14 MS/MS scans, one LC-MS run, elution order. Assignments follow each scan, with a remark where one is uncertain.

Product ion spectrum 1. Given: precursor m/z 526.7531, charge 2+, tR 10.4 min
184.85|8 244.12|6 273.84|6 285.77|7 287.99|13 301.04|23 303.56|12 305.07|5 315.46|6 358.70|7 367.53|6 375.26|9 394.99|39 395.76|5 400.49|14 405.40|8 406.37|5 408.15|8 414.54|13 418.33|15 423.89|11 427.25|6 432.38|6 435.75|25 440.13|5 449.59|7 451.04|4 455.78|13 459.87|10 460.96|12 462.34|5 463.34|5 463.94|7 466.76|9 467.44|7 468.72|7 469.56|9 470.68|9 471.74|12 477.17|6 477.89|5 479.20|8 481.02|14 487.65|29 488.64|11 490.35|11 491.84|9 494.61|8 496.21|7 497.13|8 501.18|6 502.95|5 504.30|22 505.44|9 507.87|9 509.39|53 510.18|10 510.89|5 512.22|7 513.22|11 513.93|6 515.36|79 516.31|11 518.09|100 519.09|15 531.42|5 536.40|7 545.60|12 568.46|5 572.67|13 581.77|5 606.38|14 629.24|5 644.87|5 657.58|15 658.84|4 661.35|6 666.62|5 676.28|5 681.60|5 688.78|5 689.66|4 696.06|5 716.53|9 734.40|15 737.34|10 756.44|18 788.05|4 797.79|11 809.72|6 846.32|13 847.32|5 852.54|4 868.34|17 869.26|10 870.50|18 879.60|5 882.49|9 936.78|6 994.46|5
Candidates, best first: no confident match
Observed mass: 1051.492 Da

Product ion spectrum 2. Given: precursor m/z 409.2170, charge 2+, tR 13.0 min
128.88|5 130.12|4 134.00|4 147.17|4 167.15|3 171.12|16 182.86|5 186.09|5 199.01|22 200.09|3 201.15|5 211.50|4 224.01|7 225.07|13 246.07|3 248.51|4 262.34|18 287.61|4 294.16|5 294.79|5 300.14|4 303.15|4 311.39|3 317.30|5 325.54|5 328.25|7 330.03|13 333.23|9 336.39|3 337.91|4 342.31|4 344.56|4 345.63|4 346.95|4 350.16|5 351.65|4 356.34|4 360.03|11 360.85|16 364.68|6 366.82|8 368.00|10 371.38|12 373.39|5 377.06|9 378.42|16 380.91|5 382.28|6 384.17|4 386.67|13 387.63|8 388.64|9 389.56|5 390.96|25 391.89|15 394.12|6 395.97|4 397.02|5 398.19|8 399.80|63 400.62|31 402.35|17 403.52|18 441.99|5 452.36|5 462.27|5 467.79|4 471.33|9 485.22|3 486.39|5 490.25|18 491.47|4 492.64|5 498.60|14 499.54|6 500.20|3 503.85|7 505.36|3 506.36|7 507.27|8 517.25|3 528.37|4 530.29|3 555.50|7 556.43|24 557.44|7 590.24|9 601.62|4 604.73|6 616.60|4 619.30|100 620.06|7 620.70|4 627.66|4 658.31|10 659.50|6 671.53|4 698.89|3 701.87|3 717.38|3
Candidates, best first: {"VVEIDDK": "80%"}
Observed mass: 816.419 Da
Interpreted peaks:
147.17 y1
171.12 a2
199.01 b2
262.34 y2
328.25 b3
360.03 y6++ or y3-NH3
377.06 y3
399.80 parent-H2O++
490.25 y4
556.43 b5
557.44 b5 isotope
619.30 y5

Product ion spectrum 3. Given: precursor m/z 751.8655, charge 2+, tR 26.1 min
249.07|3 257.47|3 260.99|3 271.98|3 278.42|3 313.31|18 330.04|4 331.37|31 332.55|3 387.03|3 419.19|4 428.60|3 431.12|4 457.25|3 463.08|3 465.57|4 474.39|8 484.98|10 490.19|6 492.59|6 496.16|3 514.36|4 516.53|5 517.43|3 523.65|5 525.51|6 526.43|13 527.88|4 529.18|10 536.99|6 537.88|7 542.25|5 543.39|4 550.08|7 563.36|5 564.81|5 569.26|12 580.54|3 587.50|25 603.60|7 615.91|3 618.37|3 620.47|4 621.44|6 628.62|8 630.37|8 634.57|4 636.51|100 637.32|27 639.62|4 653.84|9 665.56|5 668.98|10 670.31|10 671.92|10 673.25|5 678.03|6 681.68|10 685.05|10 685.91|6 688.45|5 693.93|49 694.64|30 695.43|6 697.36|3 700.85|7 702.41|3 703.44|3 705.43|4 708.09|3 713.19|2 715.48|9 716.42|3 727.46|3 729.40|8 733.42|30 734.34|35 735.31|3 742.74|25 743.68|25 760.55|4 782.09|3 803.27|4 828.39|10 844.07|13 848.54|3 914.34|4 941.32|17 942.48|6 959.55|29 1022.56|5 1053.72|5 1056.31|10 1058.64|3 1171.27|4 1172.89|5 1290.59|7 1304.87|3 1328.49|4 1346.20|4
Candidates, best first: unknown
Observed mass: 1501.716 Da

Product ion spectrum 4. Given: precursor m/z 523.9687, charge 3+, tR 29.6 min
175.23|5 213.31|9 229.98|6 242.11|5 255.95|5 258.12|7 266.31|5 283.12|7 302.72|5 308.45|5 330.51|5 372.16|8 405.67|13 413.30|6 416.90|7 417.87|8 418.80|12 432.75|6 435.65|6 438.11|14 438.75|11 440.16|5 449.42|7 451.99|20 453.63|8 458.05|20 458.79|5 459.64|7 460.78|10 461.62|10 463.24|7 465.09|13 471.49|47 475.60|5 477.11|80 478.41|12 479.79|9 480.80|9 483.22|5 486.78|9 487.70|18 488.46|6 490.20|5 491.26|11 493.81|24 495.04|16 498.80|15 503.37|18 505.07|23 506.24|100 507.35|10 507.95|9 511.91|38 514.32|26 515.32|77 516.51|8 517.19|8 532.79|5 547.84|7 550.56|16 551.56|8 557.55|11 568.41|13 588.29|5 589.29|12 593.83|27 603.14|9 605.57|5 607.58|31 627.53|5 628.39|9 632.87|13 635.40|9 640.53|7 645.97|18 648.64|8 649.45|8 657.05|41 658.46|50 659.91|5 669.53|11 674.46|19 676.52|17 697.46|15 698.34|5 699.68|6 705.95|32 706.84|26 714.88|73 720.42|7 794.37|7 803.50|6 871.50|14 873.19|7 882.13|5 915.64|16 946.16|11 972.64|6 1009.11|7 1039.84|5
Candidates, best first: {"SAVVIKTPAGDVKER": "90%"}
Monoisotopic mass: 1568.8886 Da
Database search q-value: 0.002
Protein: Diol dehydratase reactivase subunit alpha (CPZ25_010705, A0A4P9CAF4)
Organism: Eubacterium maltosivorans
Observed mass: 1568.884 Da
Interpreted peaks:
175.23 y1
258.12 b3
471.49 y13+++
486.78 y9++
514.32 y4-NH3
607.58 y11++
628.39 y5-H2O
657.05 y12++
871.50 y8
972.64 y9

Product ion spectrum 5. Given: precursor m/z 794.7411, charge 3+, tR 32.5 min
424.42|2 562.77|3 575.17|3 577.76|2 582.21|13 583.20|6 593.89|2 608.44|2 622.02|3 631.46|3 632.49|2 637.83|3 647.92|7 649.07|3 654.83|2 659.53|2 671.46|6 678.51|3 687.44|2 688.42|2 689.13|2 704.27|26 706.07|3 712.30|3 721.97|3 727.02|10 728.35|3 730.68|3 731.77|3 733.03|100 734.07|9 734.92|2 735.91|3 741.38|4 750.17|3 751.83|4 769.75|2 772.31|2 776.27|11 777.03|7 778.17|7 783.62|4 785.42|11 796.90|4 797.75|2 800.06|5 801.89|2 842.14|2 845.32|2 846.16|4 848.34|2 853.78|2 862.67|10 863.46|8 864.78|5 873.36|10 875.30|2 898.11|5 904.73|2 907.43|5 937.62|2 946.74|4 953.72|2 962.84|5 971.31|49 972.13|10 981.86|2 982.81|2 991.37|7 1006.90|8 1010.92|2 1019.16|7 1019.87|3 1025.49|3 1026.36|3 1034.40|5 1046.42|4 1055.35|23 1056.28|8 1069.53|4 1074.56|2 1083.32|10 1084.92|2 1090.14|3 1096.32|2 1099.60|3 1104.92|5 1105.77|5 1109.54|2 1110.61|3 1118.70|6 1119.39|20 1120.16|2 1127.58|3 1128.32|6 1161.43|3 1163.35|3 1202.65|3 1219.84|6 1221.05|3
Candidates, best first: {"GESPAPVPVRNDQMARPAYQAK": "70%"}
Observed mass: 2381.201 Da
Interpreted peaks:
582.21 y10++ or y15+++
733.03 y20+++
873.36 y15++
971.31 y17++
1055.35 y19++
1083.32 b20++

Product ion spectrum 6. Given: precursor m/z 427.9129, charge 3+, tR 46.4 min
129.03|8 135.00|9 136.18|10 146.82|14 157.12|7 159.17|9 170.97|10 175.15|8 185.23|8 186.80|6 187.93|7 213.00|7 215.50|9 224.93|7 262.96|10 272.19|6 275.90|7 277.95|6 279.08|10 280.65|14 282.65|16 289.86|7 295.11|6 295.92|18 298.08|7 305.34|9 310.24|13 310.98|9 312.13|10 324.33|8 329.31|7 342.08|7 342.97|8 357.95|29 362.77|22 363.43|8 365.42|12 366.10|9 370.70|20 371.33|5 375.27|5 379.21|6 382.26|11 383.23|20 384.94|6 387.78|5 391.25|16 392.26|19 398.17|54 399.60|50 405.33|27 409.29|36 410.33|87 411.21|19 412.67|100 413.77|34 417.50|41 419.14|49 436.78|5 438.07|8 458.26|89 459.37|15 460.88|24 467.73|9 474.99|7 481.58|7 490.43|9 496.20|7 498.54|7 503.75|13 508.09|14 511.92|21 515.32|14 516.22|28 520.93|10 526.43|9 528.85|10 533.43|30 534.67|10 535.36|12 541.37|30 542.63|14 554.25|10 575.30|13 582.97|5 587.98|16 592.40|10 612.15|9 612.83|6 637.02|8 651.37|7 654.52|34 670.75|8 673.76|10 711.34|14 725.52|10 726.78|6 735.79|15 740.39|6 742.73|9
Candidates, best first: no reliable match
Observed mass: 1280.717 Da

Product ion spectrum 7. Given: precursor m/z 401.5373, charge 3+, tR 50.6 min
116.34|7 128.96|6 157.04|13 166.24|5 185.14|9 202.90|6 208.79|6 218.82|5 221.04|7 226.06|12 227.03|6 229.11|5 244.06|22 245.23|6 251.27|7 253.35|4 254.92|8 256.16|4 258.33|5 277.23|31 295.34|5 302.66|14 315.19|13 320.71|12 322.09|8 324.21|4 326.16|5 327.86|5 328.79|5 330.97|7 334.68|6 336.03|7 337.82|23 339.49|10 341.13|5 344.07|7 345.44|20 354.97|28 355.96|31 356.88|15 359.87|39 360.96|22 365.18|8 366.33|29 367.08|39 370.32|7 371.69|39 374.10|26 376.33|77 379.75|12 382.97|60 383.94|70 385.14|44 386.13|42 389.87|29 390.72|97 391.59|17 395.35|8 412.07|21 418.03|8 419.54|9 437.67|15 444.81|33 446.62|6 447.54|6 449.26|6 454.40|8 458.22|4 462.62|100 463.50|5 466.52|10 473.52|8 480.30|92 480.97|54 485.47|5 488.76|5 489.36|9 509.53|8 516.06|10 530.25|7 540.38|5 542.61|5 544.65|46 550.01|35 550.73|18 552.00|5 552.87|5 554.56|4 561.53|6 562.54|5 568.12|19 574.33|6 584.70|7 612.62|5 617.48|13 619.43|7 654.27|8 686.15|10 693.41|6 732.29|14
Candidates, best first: {"NEAFFKAYGR": "60%"}
Observed mass: 1201.590 Da
Interpreted peaks:
157.04 y1-H2O
226.06 b2-H2O
244.06 b2
315.19 b3
320.71 y8+++
371.69 y6++
444.81 y7++
480.30 y8++
544.65 y9++

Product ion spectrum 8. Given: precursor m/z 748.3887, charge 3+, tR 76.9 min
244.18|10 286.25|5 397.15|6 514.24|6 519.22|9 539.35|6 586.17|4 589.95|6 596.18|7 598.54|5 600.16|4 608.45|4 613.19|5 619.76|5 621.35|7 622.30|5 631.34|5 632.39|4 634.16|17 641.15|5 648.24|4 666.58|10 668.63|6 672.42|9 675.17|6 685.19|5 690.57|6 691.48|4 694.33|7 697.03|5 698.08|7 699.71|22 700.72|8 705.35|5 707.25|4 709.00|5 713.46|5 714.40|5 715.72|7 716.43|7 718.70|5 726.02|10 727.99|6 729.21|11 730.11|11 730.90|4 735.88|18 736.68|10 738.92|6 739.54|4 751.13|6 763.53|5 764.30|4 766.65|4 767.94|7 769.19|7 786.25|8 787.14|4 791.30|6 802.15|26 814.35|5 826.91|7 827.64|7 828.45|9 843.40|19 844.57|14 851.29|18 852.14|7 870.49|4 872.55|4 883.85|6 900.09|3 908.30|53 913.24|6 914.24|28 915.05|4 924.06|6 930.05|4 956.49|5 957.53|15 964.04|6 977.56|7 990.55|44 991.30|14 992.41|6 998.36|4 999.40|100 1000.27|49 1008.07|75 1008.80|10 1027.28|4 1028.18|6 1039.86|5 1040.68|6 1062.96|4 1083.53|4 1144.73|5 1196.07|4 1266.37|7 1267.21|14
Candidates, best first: {"VETVLVTDDVVSSENIPDRR": "80%"}
Observed mass: 2242.144 Da
Interpreted peaks:
802.15 y14++
851.29 y15++ or b16++
908.30 y16++
999.40 y18-H2O++ or y18-NH3++
1008.07 y18++

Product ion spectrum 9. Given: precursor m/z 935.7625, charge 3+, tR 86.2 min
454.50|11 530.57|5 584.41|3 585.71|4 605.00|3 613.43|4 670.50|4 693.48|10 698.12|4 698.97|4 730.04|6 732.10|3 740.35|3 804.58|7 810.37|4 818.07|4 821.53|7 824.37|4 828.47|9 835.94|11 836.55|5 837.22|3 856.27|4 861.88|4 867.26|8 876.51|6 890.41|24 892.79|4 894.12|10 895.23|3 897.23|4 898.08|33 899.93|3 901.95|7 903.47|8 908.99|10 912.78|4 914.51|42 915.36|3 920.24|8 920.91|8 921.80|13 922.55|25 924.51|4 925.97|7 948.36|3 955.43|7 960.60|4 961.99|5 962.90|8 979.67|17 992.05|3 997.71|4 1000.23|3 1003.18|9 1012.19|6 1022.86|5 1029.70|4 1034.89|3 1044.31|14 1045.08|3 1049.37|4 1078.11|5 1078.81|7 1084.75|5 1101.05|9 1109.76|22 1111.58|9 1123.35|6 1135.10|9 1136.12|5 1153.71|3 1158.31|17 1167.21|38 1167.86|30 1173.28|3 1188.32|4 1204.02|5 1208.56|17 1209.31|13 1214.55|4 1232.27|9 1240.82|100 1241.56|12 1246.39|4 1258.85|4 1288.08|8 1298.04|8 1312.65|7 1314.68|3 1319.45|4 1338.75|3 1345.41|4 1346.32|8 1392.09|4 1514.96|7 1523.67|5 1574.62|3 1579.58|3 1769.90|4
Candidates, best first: unidentified
Observed mass: 2804.266 Da

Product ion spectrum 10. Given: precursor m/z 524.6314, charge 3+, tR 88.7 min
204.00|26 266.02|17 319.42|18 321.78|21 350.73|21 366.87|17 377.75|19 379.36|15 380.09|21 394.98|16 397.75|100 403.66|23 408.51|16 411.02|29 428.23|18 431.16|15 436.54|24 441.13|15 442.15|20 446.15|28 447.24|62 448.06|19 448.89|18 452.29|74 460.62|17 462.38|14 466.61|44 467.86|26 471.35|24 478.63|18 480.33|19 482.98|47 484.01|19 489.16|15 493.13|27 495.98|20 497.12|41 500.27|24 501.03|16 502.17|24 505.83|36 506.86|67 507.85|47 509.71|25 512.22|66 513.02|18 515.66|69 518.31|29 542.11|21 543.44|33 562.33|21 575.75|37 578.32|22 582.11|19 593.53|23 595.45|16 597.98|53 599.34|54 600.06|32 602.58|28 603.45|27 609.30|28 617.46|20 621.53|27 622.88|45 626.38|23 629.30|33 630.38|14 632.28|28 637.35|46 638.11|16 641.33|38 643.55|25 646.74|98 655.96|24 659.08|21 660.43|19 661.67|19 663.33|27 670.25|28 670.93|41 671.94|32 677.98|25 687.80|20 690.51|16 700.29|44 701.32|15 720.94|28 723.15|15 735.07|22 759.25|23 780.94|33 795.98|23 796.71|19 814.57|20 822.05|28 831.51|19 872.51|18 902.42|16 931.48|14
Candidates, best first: unassigned
Observed mass: 1570.872 Da

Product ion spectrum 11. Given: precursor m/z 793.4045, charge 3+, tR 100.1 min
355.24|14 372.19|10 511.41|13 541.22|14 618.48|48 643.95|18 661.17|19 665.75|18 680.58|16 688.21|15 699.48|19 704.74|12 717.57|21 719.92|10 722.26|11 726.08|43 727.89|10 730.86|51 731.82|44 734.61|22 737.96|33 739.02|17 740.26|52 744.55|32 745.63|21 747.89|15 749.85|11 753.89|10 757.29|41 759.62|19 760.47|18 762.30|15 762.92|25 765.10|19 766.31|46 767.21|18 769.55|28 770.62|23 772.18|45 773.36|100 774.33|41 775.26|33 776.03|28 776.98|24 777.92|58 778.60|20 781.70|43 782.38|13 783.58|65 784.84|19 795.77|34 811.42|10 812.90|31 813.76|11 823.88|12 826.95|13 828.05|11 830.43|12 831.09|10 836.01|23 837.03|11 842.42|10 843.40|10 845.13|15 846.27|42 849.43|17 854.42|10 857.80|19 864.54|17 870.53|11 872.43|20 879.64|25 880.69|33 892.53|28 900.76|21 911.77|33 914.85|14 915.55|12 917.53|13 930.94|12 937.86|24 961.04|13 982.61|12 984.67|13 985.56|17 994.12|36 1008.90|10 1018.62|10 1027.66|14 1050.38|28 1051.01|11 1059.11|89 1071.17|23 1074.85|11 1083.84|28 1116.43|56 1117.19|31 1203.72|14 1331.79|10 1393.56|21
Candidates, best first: no confident match
Observed mass: 2377.192 Da

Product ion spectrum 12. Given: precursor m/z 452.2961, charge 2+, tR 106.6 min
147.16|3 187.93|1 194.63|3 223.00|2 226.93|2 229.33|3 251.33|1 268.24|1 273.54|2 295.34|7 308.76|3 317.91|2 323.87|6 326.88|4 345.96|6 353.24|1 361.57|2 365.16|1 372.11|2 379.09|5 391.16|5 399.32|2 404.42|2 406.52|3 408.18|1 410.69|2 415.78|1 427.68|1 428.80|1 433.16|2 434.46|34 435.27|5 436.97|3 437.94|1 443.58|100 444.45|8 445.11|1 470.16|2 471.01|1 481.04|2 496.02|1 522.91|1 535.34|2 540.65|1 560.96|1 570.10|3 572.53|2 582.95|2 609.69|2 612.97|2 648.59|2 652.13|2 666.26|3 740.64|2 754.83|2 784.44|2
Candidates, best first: unassigned
Observed mass: 902.578 Da

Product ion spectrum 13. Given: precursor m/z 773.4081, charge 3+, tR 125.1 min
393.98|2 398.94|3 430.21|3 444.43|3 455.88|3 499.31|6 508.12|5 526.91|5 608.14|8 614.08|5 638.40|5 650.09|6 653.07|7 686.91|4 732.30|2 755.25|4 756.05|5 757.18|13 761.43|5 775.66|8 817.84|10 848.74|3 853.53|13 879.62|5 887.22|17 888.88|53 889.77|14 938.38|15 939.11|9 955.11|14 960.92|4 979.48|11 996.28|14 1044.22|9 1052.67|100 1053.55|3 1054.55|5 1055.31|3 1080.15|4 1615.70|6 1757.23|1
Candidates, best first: {"TLNDVAAATADMLGDLAETAKVK": "90%"}
Monoisotopic mass: 2317.1835 Da
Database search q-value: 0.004
Protein: Uncharacterized protein (CPZ25_005900, A0A2A5T8K4)
Organism: Eubacterium maltosivorans
Observed mass: 2317.202 Da
Interpreted peaks:
430.21 y8++
444.43 b4
638.40 y12++
686.91 y13-H2O++
817.84 y16++
879.62 y18-H2O++
887.22 b18++
888.88 y18++
938.38 y19++
1052.67 y21++

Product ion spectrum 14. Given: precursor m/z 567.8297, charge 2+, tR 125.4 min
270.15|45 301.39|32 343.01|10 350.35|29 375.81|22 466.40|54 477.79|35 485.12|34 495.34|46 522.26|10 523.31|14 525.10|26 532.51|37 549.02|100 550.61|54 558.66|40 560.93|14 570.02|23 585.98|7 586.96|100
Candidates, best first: unassigned
Observed mass: 1133.645 Da

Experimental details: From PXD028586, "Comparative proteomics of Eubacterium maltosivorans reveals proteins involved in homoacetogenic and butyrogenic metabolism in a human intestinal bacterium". Sampled organism(s): Eubacterium maltosivorans. Sample details: material: cells; time: late exponential phase. Protein digestion was performed with trypsin. For these measurements the instrument was LTQ Orbitrap and fragmentation was done by CID. The fragment scans are low resolution (about ±0.5 m/z).